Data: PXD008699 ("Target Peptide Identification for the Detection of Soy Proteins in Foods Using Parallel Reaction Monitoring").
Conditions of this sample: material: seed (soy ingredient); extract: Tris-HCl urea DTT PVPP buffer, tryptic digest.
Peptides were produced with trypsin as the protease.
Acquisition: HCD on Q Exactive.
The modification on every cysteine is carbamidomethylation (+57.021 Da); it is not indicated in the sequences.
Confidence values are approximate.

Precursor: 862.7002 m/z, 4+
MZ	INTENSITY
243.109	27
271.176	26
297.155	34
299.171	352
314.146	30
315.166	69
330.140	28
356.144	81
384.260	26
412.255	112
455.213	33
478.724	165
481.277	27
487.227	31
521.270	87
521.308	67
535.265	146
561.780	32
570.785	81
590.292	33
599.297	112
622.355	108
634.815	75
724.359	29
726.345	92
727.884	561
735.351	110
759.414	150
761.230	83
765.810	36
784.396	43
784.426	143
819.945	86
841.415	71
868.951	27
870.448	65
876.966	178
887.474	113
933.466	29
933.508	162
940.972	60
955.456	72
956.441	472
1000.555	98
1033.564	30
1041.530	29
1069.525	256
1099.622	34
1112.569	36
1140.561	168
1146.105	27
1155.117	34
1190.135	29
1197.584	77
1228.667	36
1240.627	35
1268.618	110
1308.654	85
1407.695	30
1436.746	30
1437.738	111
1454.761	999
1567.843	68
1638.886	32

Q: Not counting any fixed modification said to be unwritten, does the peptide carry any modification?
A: Yes, the peptide bears deamidation on N9.

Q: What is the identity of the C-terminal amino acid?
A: Lysine, symbol K.

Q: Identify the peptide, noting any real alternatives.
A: TNDRPSIGN(+0.98)LAGANSLLNALPEEVIQHTFNLK
Estimated confidence: confident, 99%

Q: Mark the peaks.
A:
- y_12, 1454.761
- y_12++, 727.884
- b_9, 956.441
- internal-LNA, 299.171
- b_10, 1069.525
- y_15++, 876.966
- b_11, 1140.561
- b_9++, 478.724
- y_16++, 933.508
- y_6, 759.414
- b_10++, 535.265
- y_13++, 784.426
- y_7, 887.474
- internal-LLNA, 412.255
- b_12++, 599.297
- y_12-NH3, 1437.738
- b_13, 1268.618
- b_15++, 735.351
- y_5, 622.355
- y_8, 1000.555
- b_15-H2O++, 726.345
- y_14++, 819.945
- b_11++, 570.785
- internal-PEE, 356.144
- b_12, 1197.584
- b_13++, 634.815
- b_8, 841.415
- internal-NSL, 315.166
- y_13, 1567.843
- y_4, 521.308
- y_7-NH3, 870.448
- b_19++, 940.972
- b_7, 784.396
- a_11, 1112.569
- y_10, 1228.667
- a_13, 1240.627
- y_9, 1099.622
- internal-NSL-H2O, 297.155
- b_12-H2O++, 590.292
- internal-PEEV, 455.213
- y_14, 1638.886
- b_11-H2O++, 561.780
- b_4, 487.227
- internal-AGAN, 314.146
- y_18++, 1033.564
- y_12-H2O, 1436.746
- y_22++, 1190.135
- a_10, 1041.530
- internal-GANS, 330.140
- y_21-NH3++, 1146.105
- internal-GAN, 243.109

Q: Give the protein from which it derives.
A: Glycinin G2 (GY2, P04405), residues 426 to 457.

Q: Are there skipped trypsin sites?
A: None.

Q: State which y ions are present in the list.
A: y4, y5, y6, y7, y8, y9, y10, y12, y13, y14, y15, y16, y18 and y22.